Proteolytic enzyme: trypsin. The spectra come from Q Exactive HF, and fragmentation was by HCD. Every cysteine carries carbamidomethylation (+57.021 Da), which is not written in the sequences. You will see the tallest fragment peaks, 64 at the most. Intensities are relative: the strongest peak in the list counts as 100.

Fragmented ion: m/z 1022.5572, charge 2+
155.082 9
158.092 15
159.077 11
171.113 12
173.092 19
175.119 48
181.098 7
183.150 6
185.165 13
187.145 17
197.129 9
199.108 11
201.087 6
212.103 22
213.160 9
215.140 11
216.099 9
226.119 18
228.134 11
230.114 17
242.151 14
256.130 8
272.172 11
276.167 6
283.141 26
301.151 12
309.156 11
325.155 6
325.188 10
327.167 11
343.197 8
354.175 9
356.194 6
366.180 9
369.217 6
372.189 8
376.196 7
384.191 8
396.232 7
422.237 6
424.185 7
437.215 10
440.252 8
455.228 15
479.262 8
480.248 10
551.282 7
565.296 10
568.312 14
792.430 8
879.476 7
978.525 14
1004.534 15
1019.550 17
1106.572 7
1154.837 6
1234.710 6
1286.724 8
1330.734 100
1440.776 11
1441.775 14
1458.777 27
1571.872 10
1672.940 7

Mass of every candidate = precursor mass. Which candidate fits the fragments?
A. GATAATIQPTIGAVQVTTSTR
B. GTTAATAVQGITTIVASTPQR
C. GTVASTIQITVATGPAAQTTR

A, namely GATAATIQPTIGAVQVTTSTR. Compare the matched b and y ions: 11 for A, 2 for B and 4 for C.

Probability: 0.99
Explained peaks:
155.08  AT-18 internal
158.09  y1-17
171.11  IG internal
173.09  AT internal
175.12  y1
181.10  PT-18 internal
187.15  TI-28 internal
197.13  TI-18 internal
199.11  PT internal
212.10  b3-18
215.14  TI internal
226.12  QP internal
228.13  VQ internal
230.11  b3
242.15  IQ internal
276.17  y2
283.14  b4-18
301.15  b4
309.16  QPT-18 internal
325.19  TIQ-18 internal
327.17  QPT internal
343.20  TIQ internal
354.18  b5-18
356.19  GAVQ internal
369.22  PTIG internal
372.19  b5
440.25  TIQP internal
455.23  b6-18
565.30  y5
568.31  b7-18
792.43  y7
1019.55  y10
1330.73  y13
1440.78  y14-18
1441.78  y14-17
1571.87  y15
1672.94  y16